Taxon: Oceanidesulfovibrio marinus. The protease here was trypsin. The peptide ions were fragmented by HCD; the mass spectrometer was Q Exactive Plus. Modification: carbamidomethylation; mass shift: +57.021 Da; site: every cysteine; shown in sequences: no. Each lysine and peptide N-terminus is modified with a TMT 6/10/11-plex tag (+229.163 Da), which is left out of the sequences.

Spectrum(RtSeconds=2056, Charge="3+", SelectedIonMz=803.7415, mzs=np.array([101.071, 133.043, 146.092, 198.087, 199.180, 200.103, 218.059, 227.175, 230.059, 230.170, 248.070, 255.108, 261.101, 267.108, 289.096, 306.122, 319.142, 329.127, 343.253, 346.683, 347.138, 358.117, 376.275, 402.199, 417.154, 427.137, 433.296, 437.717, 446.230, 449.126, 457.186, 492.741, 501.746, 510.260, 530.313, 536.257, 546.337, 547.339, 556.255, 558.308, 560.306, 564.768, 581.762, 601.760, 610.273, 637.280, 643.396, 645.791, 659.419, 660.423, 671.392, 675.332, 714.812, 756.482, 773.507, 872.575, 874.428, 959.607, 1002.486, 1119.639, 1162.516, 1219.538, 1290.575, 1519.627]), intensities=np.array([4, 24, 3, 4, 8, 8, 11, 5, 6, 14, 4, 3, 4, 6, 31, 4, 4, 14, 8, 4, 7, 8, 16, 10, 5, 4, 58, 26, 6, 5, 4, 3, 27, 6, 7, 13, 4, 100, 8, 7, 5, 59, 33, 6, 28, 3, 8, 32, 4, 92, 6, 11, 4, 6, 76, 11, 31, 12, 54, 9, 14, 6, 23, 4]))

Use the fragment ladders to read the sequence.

The precursor ion (m/z 803.7415, charge 3+) has a neutral mass of 2408.203 Da.

The y series goes from the C-terminus, and its starting value is water plus a proton (19.018):
y1 376.275: +357.257 = K(+229.16)
y2 433.296: +57.021 = G
y3 547.339: +114.043 = N
y4 660.423: +113.084 = L/I
y5 773.507: +113.084 = L/I
y6 872.575: +99.068 = V
y7 959.607: +87.032 = S
y8 1119.639: +160.032 = C(+57.02)
Spacing between the final y ion and MH+: 1289.57 = a gap of unknown composition

b ions in order from the N-terminus, measured from a proton (1.007):
b1 343.253: +342.246 = L/I with the terminal +229.16
b3 560.306: +217.053 = a gap that may be C(+57.02) + G (this step gives no order)
b4 675.332: +115.026 = D
b6 874.428: +199.096 = a gap that may be A + Q (this step gives no order)
b7 1002.486: +128.058 = Q
b8 1162.516: +160.030 = C(+57.02)
b9 1219.538: +57.022 = G
b10 1290.575: +71.037 = A

So far the sequence reads L{217.053}D{199.096}QCGACSVLLNGK, with masses in place of the unread parts. Leu and Ile weigh the same, so both are written L.

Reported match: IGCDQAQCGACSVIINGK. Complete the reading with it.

217.053 Da is GC[Carbamidomethyl], whose residues add up to 217.052.
199.096 Da is QA, whose residues add up to 199.096.
Peptide mass: 2408.202 Da (calculated).

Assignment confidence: very high
Labelled peaks: 376.275 (y1), 433.296 (y2), 547.339 (y3), 660.423 (y4), 773.507 (y5), 872.575 (y6), 959.607 (y7), 1119.639 (y8), 343.253 (b1), 560.306 (b3), 675.332 (b4), 874.428 (b6), 1002.486 (b7), 1162.516 (b8), 1219.538 (b9), 1290.575 (b10), 530.313 (y3-NH3), 643.396 (y4-NH3), 756.482 (y5-NH3), 1519.627 (b12-H2O), 199.180 (internal II-CO), 200.103 (internal QA), 218.059 (internal GC), 227.175 (internal II), 230.059 (internal CS-H2O), 248.070 (internal CS), 261.101 (internal QC-CO), 289.096 (internal QC), 329.127 (internal CSV-H2O), 347.138 (internal CSV), 417.154 (internal AQCG), 449.126 (internal CGAC), 101.071 (immonium Q), 133.043 (immonium C(cam)), 230.170 (whole tag)